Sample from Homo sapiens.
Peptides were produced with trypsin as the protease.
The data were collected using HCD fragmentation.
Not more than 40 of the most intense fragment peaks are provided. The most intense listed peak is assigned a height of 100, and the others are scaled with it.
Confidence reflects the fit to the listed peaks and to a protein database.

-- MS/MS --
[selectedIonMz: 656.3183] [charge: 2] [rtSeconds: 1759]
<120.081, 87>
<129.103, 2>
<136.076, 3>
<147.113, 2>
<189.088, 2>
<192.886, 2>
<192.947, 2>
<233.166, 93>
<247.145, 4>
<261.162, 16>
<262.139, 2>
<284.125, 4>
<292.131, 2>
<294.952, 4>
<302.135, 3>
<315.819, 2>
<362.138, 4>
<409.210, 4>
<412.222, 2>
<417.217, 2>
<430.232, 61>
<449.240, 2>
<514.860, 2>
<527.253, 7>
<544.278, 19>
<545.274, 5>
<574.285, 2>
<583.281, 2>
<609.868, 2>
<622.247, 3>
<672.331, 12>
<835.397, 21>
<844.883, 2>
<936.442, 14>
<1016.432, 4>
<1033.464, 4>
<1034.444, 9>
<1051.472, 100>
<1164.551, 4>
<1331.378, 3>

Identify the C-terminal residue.
Lysine (K).

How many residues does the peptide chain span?
Number of residues: 11.

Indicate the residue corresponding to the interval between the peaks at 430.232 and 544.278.
Taking the difference yields 114.046, in agreement with asparagine (N), residue mass 114.043.

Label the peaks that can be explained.
y1	147.113
y4	430.232
y5	544.278
y6	672.331
y7	835.397
y8	936.442
y9	1051.472
y10	1164.551
b2	261.162
y1-H2O	129.103
y4-H2O	412.222
y5-NH3	527.253
y9-H2O	1033.464
y9-NH3	1034.444
a2	233.166
internal PGE	284.125
internal YQ	292.131
immonium F	120.081
immonium Y	136.076

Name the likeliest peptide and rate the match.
{"FLN(deam)TYQNPGEK": "almost certain"}

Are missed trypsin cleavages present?
None were missed.

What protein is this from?
Paraneoplastic antigen Ma1 (PNMA1, Q8ND90), residues 250 to 260.